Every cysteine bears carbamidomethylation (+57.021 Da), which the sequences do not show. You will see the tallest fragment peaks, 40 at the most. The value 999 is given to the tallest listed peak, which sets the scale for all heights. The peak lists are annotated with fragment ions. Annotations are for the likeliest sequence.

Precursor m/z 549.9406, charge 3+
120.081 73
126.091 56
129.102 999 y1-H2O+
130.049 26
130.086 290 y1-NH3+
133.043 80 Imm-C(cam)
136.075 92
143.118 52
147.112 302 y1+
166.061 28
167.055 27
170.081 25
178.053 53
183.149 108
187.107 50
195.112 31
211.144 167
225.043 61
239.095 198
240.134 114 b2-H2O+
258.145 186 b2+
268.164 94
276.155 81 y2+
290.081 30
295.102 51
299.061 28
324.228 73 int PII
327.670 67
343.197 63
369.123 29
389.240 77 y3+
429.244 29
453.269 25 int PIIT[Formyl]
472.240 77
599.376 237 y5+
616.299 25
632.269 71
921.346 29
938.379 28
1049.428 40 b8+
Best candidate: KELEQM[Oxidation]CNPIIT[Formyl]K
ID confidence: 0.40
Other contenders: anything else - 0.60
Neutral mass: 1646.800 Da

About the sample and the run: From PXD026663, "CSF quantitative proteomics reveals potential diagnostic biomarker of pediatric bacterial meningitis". organism=Homo sapiens. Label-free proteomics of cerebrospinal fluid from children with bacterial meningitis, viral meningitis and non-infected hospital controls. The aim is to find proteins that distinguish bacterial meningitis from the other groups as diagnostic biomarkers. CSF 50 ul, RapigestSF denaturation, DTT reduction, IAM alkylation, overnight trypsin digestion, desalting; nanoLC (EASY-nLC 1000) Q Exactive Plus, 120 min gradient, DDA HCD. Sample details: material: cerebrospinal fluid. Protease: trypsin. The software merged each recognised isotope cluster into one peak at charge 1.